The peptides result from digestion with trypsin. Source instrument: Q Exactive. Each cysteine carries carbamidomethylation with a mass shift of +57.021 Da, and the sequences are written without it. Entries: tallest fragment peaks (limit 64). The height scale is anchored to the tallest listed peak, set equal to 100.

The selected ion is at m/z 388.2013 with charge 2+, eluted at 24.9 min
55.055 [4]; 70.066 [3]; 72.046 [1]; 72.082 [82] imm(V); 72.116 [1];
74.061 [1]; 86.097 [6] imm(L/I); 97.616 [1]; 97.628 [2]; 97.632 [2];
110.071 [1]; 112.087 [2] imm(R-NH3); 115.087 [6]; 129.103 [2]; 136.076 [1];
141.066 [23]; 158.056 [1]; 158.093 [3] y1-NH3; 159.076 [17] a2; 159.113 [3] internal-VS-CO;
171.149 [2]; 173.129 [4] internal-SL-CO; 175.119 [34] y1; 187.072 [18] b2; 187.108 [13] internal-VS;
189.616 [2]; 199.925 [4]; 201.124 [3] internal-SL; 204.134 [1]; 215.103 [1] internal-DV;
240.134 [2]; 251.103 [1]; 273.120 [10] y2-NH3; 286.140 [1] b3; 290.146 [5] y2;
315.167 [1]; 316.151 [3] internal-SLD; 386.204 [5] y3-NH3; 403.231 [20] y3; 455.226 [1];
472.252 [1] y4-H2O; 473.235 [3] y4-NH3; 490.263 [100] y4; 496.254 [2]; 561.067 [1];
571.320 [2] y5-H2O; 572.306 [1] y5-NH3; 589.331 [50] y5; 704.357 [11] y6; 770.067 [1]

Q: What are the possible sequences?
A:
#1 ADVSLDR (0.99)

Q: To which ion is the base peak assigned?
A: The signal at m/z 490.263 corresponds to y4, namely the last 4 residues (SLDR), charge 1+.

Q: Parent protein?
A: Glucose/galactose-binding lipoprotein (mglB, A0A0B7GVQ8, Treponema phagedenis), residues 88 to 94 (not unique: other genes encoding it, 1).